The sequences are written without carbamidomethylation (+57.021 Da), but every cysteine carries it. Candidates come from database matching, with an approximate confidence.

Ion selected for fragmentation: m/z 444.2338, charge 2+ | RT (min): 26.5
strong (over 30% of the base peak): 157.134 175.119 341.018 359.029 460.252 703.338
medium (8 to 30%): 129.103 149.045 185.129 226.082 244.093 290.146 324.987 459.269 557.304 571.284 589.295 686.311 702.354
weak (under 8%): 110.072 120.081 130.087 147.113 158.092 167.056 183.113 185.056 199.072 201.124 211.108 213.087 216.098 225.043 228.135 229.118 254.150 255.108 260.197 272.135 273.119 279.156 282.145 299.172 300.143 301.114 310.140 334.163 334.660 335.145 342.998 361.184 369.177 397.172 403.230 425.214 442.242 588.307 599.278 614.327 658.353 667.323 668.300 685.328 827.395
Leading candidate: ALNEGIN(+0.98)R
Assignment confidence: confident
Mods: deamidation on N7
Formula: C36H62N12O14
Monoisotopic mass: 886.4508 Da
Mass error: +2.5 ppm
Intensity explained: 58%
Bonds covered: 6 of 7
Protein: Pleckstrin homology domain-containing family O member 2 (PLEKHO2, Q8TD55)
Protein positions: 113-120
Observed mass: 886.453 Da
Order taken from the database: A1-L2
Fragment matches: a2 (157.134) | y1-NH3 (158.092) | y1 (175.119) | b2 (185.129) | int. IN(+0.98)-CO (201.124) | int. NE-CO (216.098) | int. NE-H2O (226.082) | int. LN (228.135) | int. IN(+0.98) (229.118) | int. NE (244.093) | y2-H2O (272.135) | y2-NH3 (273.119) | b3-NH3 (282.145) | y2 (290.146) | b3 (299.172) | int. NEG (301.114) | y3 (403.230) | y4-H2O (442.242) | y4 (460.252) | y5-H2O (571.284) | y5 (589.295) | y6-H2O (685.328) | y6-NH3 (686.311) | y6 (703.338)

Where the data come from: Species sampled: Homo sapiens. Enzymatic digestion was performed using trypsin. Peptides were fragmented with HCD.